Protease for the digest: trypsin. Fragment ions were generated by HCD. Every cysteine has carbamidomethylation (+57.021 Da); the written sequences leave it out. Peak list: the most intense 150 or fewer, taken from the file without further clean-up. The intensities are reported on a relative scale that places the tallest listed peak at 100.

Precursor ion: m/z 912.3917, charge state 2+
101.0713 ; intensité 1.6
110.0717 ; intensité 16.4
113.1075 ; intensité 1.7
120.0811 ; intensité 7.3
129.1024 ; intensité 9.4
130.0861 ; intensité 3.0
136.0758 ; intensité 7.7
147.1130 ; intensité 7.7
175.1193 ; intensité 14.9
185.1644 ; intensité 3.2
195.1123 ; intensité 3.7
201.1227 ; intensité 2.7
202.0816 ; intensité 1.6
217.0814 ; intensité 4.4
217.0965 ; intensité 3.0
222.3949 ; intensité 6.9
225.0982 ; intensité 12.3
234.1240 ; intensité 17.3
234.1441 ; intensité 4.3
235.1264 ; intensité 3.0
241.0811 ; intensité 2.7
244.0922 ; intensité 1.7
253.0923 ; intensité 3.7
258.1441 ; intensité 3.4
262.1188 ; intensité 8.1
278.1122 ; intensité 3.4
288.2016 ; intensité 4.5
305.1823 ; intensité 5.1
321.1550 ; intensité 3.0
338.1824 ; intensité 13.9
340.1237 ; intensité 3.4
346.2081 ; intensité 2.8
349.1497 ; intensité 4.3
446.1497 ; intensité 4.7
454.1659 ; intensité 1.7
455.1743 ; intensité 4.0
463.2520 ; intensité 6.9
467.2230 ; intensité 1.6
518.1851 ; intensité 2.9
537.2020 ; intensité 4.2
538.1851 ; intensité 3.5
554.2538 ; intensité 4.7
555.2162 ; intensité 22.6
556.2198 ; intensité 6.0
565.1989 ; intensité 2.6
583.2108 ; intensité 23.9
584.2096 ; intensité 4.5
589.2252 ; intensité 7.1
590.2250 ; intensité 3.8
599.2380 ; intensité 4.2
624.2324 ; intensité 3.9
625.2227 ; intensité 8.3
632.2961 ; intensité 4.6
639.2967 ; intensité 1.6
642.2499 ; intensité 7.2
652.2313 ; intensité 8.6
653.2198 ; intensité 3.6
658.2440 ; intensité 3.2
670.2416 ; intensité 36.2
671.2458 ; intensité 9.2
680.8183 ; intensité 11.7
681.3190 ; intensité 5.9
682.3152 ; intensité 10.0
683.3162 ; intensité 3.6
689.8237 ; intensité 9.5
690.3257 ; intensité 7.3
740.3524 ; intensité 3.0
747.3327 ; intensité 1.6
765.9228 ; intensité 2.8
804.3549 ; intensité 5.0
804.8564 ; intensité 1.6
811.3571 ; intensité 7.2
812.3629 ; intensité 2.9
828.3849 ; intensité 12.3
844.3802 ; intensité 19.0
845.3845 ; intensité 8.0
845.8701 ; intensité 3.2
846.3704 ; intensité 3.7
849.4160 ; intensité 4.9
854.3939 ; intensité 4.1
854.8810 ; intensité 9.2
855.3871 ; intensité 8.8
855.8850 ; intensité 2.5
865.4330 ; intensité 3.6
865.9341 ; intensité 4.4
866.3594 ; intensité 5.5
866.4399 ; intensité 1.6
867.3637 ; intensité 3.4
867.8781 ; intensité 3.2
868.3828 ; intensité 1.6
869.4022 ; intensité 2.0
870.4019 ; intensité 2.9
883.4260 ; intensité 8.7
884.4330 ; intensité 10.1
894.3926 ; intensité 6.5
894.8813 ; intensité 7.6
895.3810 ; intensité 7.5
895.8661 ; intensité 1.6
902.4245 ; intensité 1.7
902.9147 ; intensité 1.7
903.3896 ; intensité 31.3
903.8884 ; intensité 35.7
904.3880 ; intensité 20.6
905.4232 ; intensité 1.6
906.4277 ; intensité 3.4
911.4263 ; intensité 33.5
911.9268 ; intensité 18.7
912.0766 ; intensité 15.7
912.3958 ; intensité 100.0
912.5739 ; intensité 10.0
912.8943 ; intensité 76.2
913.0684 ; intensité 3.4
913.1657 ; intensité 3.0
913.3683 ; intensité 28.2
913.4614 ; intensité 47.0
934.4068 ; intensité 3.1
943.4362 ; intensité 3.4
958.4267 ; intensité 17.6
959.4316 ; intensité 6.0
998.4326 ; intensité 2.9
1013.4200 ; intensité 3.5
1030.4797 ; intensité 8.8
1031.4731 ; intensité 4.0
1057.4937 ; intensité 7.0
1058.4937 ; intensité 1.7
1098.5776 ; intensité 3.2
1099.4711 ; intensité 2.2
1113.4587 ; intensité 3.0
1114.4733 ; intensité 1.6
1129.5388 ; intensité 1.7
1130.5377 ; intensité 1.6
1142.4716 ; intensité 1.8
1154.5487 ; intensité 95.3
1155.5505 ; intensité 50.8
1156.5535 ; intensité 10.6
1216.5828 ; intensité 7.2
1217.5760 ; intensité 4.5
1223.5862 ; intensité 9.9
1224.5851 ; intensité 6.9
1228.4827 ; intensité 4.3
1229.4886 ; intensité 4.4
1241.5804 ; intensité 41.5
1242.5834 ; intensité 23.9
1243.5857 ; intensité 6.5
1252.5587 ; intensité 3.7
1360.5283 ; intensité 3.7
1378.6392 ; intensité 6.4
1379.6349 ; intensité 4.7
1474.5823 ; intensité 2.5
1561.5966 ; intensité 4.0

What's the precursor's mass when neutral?
Result 1822.769 Da; calc: (m/z − 1.00728) × 2.

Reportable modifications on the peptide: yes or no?
Nope.

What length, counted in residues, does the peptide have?
Residue count: 15.

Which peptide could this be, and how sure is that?
1) DTNDHSPVFEQSEYR, 99%

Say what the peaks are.
101.0713 → imm(Q)
110.0717 → imm(H)
120.0811 → imm(F)
136.0758 → imm(Y)
175.1193 → y1
217.0814 → b2
225.0982 → int. HS
253.0923 → int. DH
321.1550 → y2-NH3
338.1824 → y2
340.1237 → int. DHS
446.1497 → b4
454.1659 → int. NDHS
467.2230 → y3
554.2538 → y4
555.2162 → a5
556.2198 → a5 13C
565.1989 → b5-H2O
583.2108 → b5
584.2096 → b5 13C
642.2499 → a6
652.2313 → b6-H2O
653.2198 → b6-NH3
670.2416 → b6
671.2458 → b6 13C
680.8183 → y11-H2O^2
681.3190 → y11-H2O^2 13C
682.3152 → y5
683.3162 → y5 13C
689.8237 → y11^2
690.3257 → y11^2 13C
747.3327 → y12^2
804.3549 → y13^2
804.8564 → y13^2 13C
811.3571 → y6
812.3629 → y6 13C
845.8701 → y14-H2O^2
846.3704 → y14-NH3^2
854.8810 → y14^2
855.3871 → y14^2 13C
855.8850 → y14^2 13C2
866.3594 → b8
867.3637 → b8 13C
903.3896 → prec-H2O^2
903.8884 → prec-H2O^2 13C
904.3880 → prec-H2O^2 13C2
912.3958 → prec^2
912.8943 → prec^2 13C
958.4267 → y7
959.4316 → y7 13C
1057.4937 → y8
1058.4937 → y8 13C
1114.4733 → a10
1142.4716 → b10
1154.5487 → y9
1155.5505 → y9 13C
1156.5535 → y9 13C2
1241.5804 → y10
1242.5834 → y10 13C
1243.5857 → y10 13C2
1378.6392 → y11
1379.6349 → y11 13C